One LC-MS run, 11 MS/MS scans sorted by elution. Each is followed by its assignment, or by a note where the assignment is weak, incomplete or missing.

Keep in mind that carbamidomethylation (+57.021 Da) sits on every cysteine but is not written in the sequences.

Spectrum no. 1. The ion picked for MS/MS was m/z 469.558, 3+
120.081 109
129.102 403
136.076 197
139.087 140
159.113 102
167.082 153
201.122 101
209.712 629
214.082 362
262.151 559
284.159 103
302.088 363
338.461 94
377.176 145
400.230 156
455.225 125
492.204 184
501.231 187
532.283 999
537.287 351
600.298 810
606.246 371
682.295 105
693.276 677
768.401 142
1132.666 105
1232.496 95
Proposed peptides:
1. KEQDVLSNDDSR via the M+1 peak, very high
Modified residues: none; Chemical formula: C55H92N18O25; Share of listed intensity explained: 38%; Bond coverage: 7 of 11; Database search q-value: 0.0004; Species: Liquorilactobacillus hordei
Annotated peaks: 262.151 -> y2 | 377.176 -> y3 | 492.204 -> y4 | 501.231 -> b4 | 600.298 -> b5 | 606.246 -> y5 | 693.276 -> y6

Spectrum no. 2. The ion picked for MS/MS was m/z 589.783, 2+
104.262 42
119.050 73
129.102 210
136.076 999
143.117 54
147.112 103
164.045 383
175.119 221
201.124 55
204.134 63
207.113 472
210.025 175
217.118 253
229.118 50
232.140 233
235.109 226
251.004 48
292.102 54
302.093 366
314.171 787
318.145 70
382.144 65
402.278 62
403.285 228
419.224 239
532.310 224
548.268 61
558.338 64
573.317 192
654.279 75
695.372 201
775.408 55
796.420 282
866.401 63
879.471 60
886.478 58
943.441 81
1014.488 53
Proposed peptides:
1. YAM[Oxidation]TYLSQGK via the M+1 peak, very high
Modified residues: oxidation on M3; Chemical formula: C52H80N12O17S; Share of listed intensity explained: 48%; Bond coverage: 8 of 9; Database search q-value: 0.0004; Species: Liquorilactobacillus hordei
Annotated peaks: 129.102 -> y1-H2O | 136.076 -> imm. Y | 147.112 -> y1 | 201.124 -> internal LS | 204.134 -> y2 | 207.113 -> a2 | 235.109 -> b2 | 318.145 -> b3-CH4SO | 382.144 -> b3 | 419.224 -> y4 | 532.310 -> y5 | 695.372 -> y6 | 796.420 -> y7 | 943.441 -> y8 | 1014.488 -> y9

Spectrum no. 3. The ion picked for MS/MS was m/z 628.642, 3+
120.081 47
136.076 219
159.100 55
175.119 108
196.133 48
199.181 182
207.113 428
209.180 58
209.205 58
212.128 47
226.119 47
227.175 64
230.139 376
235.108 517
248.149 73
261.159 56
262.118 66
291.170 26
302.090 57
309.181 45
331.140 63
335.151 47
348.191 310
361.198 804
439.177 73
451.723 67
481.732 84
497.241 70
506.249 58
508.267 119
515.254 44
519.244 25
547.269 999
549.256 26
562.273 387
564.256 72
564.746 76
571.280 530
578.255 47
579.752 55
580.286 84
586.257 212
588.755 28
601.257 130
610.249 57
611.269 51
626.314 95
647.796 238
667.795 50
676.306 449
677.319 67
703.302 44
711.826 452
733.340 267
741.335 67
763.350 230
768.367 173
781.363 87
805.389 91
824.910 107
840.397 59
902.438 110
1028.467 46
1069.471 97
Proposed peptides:
1. AYLIAGPQNDVDKYCR via the M+1 peak, very high
Modified residues: only the fixed ones; Chemical formula: C82H127N23O26S; Share of listed intensity explained: 35%; Bond coverage: 11 of 15; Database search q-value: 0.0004; Species: Liquorilactobacillus hordei
Annotated peaks: 136.076 -> imm. Y | 175.119 -> y1 | 207.113 -> a2 | 226.119 -> internal AGP | 235.108 -> b2 | 335.151 -> y2 | 348.191 -> b3 | 626.314 -> y4 | 647.796 -> y10++ | 667.795 -> y11-NH3++ | 676.306 -> y11++ | 711.826 -> y12++ | 741.335 -> y5 | 768.367 -> y13++ | 824.910 -> y14++ | 840.397 -> y6 | 1069.471 -> y8

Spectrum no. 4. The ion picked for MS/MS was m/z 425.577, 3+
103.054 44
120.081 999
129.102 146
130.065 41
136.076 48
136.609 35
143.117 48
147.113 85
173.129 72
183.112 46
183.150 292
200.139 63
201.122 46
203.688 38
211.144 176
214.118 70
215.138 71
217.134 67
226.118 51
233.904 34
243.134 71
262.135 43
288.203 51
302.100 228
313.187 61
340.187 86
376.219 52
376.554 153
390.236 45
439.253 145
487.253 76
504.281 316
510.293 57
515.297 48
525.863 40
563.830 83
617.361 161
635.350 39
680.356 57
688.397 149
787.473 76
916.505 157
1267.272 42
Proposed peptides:
1. FPLEVAINKDK via the M+1 peak, very high
Modified residues: none; Chemical formula: C59H96N14O17; Share of listed intensity explained: 75%; Bond coverage: 10 of 10; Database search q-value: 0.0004; Species: Liquorilactobacillus hordei
Annotated peaks: 120.081 -> imm. F | 129.102 -> y1-H2O | 147.113 -> y1 | 183.150 -> internal PL-CO | 211.144 -> internal PL | 215.138 -> internal LE-CO | 217.134 -> a2 | 243.134 -> internal LE | 262.135 -> y2 | 340.187 -> internal PLE | 376.219 -> y10+++ | 376.554 -> y10+++ iso1 | 390.236 -> y3 | 439.253 -> internal PLEV | 487.253 -> b4 | 504.281 -> y4 | 510.293 -> internal PLEVA | 515.297 -> y9++ | 563.830 -> y10++ | 617.361 -> y5 | 688.397 -> y6 | 787.473 -> y7 | 916.505 -> y8

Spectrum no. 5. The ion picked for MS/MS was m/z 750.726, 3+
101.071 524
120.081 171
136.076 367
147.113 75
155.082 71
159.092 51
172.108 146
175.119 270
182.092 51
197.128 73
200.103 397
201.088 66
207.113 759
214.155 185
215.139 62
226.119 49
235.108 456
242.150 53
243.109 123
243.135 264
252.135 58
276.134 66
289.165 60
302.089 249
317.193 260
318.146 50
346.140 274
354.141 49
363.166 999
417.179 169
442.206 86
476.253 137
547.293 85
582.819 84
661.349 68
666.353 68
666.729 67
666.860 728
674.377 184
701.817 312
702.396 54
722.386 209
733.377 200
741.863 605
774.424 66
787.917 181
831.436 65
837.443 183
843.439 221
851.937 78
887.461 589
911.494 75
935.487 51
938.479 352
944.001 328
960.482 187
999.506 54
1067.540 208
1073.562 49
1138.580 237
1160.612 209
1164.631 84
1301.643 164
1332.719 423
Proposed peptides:
1. SFQIAQNQPAGPVHLNQPFR via the M+1 peak, very high
Modified residues: none; Chemical formula: C101H153N31O28; Share of listed intensity explained: 64%; Bond coverage: 12 of 19; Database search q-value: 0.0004; Species: Liquorilactobacillus hordei
Annotated peaks: 101.071 -> imm. Q | 120.081 -> imm. F | 155.082 -> internal GP | 172.108 -> internal AQ-CO | 175.119 -> y1 | 197.128 -> internal PV | 200.103 -> internal AQ | 207.113 -> a2 | 214.155 -> internal QI-CO | 226.119 -> internal QP | 235.108 -> b2 | 242.150 -> internal QI | 243.109 -> internal QN | 276.134 -> internal FQ | 346.140 -> b3-NH3 | 363.166 -> b3 | 442.206 -> internal AQNQ | 476.253 -> b4 | 547.293 -> b5 | 582.819 -> y10++ | 661.349 -> y5 | 666.860 -> y12++ | 722.386 -> y13-NH3++ | 774.424 -> y6 | 787.917 -> y14++ | 843.439 -> b16-NH3++ | 851.937 -> b16++ | 887.461 -> y16++ | 911.494 -> y7 | 935.487 -> y17-NH3++ | 944.001 -> y17++ | 999.506 -> y18-NH3++ | 1067.540 -> b10-H2O | 1164.631 -> y10 | 1332.719 -> y12

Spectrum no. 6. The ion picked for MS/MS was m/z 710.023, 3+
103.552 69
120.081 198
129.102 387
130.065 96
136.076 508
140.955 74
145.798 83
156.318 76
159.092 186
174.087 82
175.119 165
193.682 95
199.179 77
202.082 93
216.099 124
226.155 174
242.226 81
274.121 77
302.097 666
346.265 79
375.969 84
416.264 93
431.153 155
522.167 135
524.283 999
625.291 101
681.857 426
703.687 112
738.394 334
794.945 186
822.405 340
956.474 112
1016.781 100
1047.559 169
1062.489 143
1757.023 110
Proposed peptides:
1. QSYCLLISDPKNEYGIAR via the M+1 peak, high
Modified residues: only the fixed ones; Chemical formula: C93H147N25O30S; Share of listed intensity explained: 59%; Bond coverage: 8 of 17; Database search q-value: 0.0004; Species: Liquorilactobacillus hordei
Annotated peaks: 136.076 -> imm. Y | 175.119 -> y1 | 216.099 -> b2 | 226.155 -> internal PK | 274.121 -> internal CL | 416.264 -> y4 | 522.167 -> b4-NH3 | 524.283 -> y9++ | 681.857 -> y12++ | 703.687 -> precursor-H2O+++ | 738.394 -> y13++ | 794.945 -> y14++ | 822.405 -> y7 | 956.474 -> y16++ | 1047.559 -> y9 | 1062.489 -> b9-H2O

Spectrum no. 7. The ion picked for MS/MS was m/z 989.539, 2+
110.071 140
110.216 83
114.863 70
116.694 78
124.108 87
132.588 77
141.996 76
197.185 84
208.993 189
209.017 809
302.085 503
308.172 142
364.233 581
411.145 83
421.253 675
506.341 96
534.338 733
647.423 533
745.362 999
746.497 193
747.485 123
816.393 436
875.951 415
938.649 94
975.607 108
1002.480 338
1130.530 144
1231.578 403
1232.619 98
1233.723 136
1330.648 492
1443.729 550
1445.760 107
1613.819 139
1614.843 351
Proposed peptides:
1. LLHGIIVTQWAPQSGSNR via the M+1 peak, very high
Modified residues: none; Chemical formula: C88H141N27O25; Share of listed intensity explained: 68%; Bond coverage: 10 of 17; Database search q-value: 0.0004; Species: Liquorilactobacillus hordei
Annotated peaks: 110.071 -> imm. H | 308.172 -> internal LHG | 364.233 -> b3 | 421.253 -> b4 | 506.341 -> a5 | 534.338 -> b5 | 647.423 -> b6 | 745.362 -> y7 | 746.497 -> b7 | 816.393 -> y8 | 875.951 -> y16++ | 1002.480 -> y9 | 1130.530 -> y10 | 1231.578 -> y11 | 1330.648 -> y12 | 1443.729 -> y13

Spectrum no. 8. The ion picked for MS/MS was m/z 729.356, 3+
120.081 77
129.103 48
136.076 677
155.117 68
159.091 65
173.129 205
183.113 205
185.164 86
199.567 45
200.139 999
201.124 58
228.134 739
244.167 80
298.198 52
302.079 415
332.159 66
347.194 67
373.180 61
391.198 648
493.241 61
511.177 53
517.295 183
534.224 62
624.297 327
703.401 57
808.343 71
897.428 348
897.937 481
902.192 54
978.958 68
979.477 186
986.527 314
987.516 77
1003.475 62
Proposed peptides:
1. NLYPSWDAHNPWSVGLAEK via the M+2 peak, high
Modified residues: none; Chemical formula: C101H142N26O29; Share of listed intensity explained: 68%; Bond coverage: 6 of 18; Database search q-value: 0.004; Species: Liquorilactobacillus hordei
Annotated peaks: 129.103 -> y1-H2O | 136.076 -> imm. Y | 159.091 -> imm. W | 200.139 -> a2 | 228.134 -> b2 | 347.194 -> y3 | 373.180 -> b3-H2O | 391.198 -> b3 | 517.295 -> y5 | 534.224 -> b9-NH3++ | 703.401 -> y7 | 897.428 -> y16++ | 897.937 -> y16++ iso1 | 978.958 -> y17++ | 986.527 -> y9

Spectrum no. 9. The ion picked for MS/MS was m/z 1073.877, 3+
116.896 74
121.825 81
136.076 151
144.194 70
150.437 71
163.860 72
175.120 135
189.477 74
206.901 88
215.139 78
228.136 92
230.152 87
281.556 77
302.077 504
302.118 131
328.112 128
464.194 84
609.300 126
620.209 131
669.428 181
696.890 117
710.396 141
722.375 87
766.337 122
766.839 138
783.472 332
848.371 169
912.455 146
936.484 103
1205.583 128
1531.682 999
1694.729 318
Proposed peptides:
1. TKLNLVNPNNSLTIYPDDYESDGFFIAR via the M+3 peak, moderate
Annotated peaks: 136.076 -> imm. Y | 175.120 -> y1 | 215.139 -> internal LT | 228.136 -> internal LN | 230.152 -> b2 | 328.112 -> internal PDD | 669.428 -> b6 | 710.396 -> y6 | 766.337 -> y13++ | 766.839 -> y13++ iso1 | 783.472 -> b7 | 912.455 -> y8 | 1531.682 -> y13 | 1694.729 -> y14

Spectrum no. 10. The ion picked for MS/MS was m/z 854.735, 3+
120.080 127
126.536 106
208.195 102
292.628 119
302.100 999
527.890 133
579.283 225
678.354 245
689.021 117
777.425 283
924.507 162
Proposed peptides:
1. EAGVDM[Oxidation]TKPDYLDDAFVVFEQR via the M+1 peak, low
Annotated peaks: 120.080 -> imm. F | 302.100 -> internal DDA | 579.283 -> y4 | 678.354 -> y5 | 777.425 -> y6 | 924.507 -> y7

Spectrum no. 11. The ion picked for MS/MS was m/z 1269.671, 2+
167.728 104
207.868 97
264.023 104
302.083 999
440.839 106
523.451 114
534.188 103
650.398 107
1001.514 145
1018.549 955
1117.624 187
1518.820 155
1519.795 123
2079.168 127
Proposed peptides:
1. FTINEDSIVTNSVVPSQIEFLGK via the M+1 peak, low
Annotated peaks: 1001.514 -> y9-NH3 | 1018.549 -> y9 | 1117.624 -> y10 | 1518.820 -> y14

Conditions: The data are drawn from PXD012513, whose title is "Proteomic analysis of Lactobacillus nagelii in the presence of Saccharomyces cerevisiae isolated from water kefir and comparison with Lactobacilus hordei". The sample: organism: Liquorilactobacillus hordei; strain: TMW 1.1822; material: whole culture cells; treatment: none (single culture); time: 10 hour; medium: water kefir medium. Proteolysis was carried out with trypsin. Spectra were recorded on Q Exactive HF using HCD fragmentation.